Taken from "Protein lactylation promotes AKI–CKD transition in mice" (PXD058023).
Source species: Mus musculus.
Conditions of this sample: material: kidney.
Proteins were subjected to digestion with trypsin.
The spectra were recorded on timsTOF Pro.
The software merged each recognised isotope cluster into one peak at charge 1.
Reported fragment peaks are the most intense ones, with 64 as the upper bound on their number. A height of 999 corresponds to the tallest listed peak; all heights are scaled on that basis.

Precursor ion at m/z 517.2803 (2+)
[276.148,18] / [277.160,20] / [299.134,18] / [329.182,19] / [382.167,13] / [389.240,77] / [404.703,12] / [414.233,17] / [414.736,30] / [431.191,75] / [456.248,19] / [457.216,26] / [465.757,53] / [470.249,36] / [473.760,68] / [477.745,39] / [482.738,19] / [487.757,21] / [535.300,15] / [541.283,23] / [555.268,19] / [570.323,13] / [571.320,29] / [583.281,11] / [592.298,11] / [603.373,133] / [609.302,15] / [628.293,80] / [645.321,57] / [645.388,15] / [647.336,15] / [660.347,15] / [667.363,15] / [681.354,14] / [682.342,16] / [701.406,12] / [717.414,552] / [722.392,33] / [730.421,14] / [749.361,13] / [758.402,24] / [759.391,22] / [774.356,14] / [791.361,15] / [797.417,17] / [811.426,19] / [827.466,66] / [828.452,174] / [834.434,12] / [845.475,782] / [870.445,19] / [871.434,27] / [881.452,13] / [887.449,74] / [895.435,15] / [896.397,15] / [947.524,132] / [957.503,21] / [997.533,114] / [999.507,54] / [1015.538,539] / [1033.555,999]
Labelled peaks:
299.13  b3-H2O
329.18  internal-NK[+86.0368]
389.24  y3
414.23  y6-H2O²⁺
431.19  b4
473.76  y7²⁺
570.32  internal-QNK[+86.0368]L
603.37  y4
628.29  b5-NH3
645.32  b5
717.41  y5
758.40  b6
827.47  y6-H2O
828.45  y6-NH3
845.48  y6
887.45  b7
1033.56  p
Candidate sequences:
  STQNK[+86.0368]LEK: 90%
PTMs: hydroxyisobutyrylation on K5; Theoretical neutral mass: 1032.5451 Da; Precursor mass error: +0.9 ppm; Matched intensity: 66%; Backbone bonds with an ion: 7 of 7; From protein: Nucleoprotein TPR (Tpr, F6ZDS4); Taxon: Mus musculus; Order taken from the database: none